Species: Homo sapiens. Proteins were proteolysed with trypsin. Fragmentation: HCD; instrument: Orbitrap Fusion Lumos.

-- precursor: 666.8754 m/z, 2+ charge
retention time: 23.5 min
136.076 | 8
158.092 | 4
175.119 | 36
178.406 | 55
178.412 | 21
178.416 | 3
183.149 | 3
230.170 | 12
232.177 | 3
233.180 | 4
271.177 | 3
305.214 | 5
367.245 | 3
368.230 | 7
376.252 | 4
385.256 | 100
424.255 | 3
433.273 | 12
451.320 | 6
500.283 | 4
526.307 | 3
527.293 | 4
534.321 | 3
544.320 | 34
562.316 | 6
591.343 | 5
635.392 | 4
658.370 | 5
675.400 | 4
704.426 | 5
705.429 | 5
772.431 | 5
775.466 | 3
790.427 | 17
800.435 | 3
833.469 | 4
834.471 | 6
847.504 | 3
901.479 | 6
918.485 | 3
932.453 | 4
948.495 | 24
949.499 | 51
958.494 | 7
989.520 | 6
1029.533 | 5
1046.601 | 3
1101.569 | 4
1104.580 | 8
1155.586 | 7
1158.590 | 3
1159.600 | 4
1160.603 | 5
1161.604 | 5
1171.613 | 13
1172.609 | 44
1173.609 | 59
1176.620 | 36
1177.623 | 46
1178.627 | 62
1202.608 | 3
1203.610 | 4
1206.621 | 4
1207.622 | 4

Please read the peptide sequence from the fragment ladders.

A neutral mass of 1331.736 Da follows from the precursor at m/z 666.8754 with charge 2+.

Beginning at water plus a proton (19.018), read the y ions from the C-terminus:
y1 175.119: +156.101 = R
y3 385.256: +210.137 = possibly L/I + P
y4 500.283: +115.027 = D
Taking the last y ion from MH+ leaves 832.46 = an unread stretch

b ladder, read from the N-terminal end, beginning with a proton (1.007):
b1 433.273: +432.266 = Q with the terminal +304.21
b2 534.321: +101.048 = T
b3 591.343: +57.022 = G
b4 704.426: +113.083 = L/I
b5 833.469: +129.043 = E
b6 948.495: +115.026 = D
From the end of the b ladder to the whole peptide (MH+, less water): 366.24 = an unread stretch

The steps fix [TMTpro]-QTGLED[210.137]R, where a mass stands for residues that they leave open. Mass does not tell L from I, so L stands for either.

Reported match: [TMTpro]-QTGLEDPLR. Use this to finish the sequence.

PL accounts for the 210.137 gap (calc. 210.137).
Its calculated mass is 1331.737 Da, and the precursor gives 1331.736.

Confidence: firm
Peak identities: {"y1-NH3": 158.092, "y1": 175.119, "y2-NH3": 271.177, "intact tag": 305.214, "y3-H2O": 367.245, "y3-NH3": 368.230, "y3": 385.256, "b1": 433.273, "y4": 500.283, "b2": 534.321, "b3": 591.343, "b4": 704.426, "b5": 833.469, "b6": 948.495}